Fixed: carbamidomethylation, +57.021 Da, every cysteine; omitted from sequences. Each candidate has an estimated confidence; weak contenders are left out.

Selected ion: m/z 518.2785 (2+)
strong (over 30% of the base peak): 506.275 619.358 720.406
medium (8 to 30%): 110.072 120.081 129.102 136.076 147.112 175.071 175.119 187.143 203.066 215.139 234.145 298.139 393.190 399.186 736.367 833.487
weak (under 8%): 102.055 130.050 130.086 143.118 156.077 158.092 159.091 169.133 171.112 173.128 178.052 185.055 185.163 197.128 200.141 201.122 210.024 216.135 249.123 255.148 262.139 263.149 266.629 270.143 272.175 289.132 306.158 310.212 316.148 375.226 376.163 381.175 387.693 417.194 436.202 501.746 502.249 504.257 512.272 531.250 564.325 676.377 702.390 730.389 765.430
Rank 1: DSITLISMR (99%)
Elemental formula: C43H78N12O15S | From protein: Endothelial cell-specific chemotaxis regulator (Ecscr, Q3TZW0) | Protein positions: 189-197 | Species: Mus musculus | Order not fixed by the main ion series: D1-S2
Explained peaks: 175.119 = y1 | 306.158 = y2 | 393.190 = y3 | 506.275 = y4 | 619.358 = y5 | 720.406 = y6 | 833.487 = y7 | 203.066 = b2 | 316.148 = b3 | 417.194 = b4 | 730.389 = b7 | 158.092 = y1-NH3 | 289.132 = y2-NH3 | 376.163 = y3-NH3 | 702.390 = y6-H2O | 185.055 = b2-H2O | 298.139 = b3-H2O | 399.186 = b4-H2O | 512.272 = b5-H2O | 175.071 = a2 | 173.128 = SI-CO internal | 187.143 = IT-CO internal | 197.128 = IT-H2O internal | 201.122 = SI internal | 215.139 = IT internal

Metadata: Taxon: Mus musculus. Label-free quantitative proteomics of integral membrane fractions from brain and other organs of adult wild-type mice, used to compare the abundance of calcium transport systems (PMCA, NCX, SERCA) across tissues. There is one run per tissue. Experimental condition: genotype: wild type; material: lung; extract: integral membrane fraction (carbonate-extracted); time: adult. The peptides come from proteins digested with trypsin.